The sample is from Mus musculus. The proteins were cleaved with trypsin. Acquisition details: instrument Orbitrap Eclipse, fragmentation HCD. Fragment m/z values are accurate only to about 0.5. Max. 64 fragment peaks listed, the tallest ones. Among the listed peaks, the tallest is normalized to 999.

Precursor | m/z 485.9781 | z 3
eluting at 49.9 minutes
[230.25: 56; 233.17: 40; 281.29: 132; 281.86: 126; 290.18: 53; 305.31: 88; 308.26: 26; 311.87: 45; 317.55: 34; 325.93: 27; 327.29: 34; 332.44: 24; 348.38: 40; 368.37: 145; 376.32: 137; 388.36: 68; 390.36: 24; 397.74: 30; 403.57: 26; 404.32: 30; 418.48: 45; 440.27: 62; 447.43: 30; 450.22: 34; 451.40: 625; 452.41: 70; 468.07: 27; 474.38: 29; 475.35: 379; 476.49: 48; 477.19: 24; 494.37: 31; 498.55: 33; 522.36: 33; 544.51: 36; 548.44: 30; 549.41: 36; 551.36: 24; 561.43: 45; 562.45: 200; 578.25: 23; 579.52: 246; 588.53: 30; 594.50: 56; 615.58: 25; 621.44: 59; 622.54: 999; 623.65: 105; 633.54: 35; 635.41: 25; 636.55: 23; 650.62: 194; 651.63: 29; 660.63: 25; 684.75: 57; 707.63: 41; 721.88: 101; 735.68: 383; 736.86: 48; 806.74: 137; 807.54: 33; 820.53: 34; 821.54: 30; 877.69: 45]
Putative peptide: (tmtpro)-AVFLAAQK(tmtpro)
Assignment confidence: confident
PTMs: a TMTpro tag on the N-terminus and a TMTpro tag on K8; Formula: C56[13C]14H116N12[15N]4O16; Calculated mass: 1454.9106 Da; Precursor mass error: +1.3 ppm; Matched intensity: 67%; Precursor neutral mass: 1454.912 Da; Residues the ladder does not order: none
Assignments:
348.38 a1
368.37 b4^2+
376.32 b1
447.43 a2
451.40 y1
452.41 y1 isotope
475.35 b2
476.49 b2 isotope
562.45 y2-NH3
579.52 y2
594.50 a3
622.54 b3
623.65 b3 isotope
650.62 y3
651.63 y3 isotope
735.68 b4
736.86 b4 isotope
806.74 b5
877.69 b6